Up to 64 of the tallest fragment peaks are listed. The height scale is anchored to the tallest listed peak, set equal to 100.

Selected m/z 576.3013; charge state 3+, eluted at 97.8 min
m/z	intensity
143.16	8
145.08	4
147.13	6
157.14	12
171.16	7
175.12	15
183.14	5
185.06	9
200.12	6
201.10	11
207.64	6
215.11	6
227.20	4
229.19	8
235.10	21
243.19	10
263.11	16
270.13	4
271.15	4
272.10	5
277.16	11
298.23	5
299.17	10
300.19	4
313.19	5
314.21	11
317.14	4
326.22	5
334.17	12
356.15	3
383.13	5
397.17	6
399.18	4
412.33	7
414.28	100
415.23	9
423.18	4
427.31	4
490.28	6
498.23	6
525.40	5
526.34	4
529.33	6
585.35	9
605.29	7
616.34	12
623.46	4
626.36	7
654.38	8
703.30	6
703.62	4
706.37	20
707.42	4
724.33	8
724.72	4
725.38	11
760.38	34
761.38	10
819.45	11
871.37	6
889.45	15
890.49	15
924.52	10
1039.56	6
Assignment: VAQLLEALEGSSDPAAR, 99%
Mods: none
Theoretical neutral mass: 1725.8897 Da
Error: -4.4 ppm
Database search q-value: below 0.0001
From protein: phosphoribosylaminoimidazole carboxylase (AB1Y20_005182, A0AB34J549)
Location: 385-401
Species: Prymnesium parvum
Observed mass: 1725.882 Da
Residues whose order the peaks leave open: V1-A2
Peak annotations: 143.16 = a2, 157.14 = y1-H2O, 171.16 = b2, 175.12 = y1, 207.64 = y4²⁺, 229.19 = y2-NH3, 299.17 = b3, 317.14 = y3, 412.33 = b4, 414.28 = y4, 415.23 = y4 M+1, 525.40 = b5, 529.33 = y5, 616.34 = y6, 626.36 = a6, 654.38 = b6, 703.30 = y7, 725.38 = b7, 760.38 = y8, 761.38 = y8 M+1, 871.37 = y9-H2O, 889.45 = y9

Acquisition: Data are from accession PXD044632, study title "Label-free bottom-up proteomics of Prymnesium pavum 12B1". This sample is of Prymnesium parvum origin. Sample details: strain: 12B1; material: lyophilized cell pellet; extract: tryptic peptides (urea/SDS lysate). Proteolysis: trypsin. MS2 spectra: HCD, acquired on Orbitrap Fusion. Fragment m/z values are accurate only to about 0.5.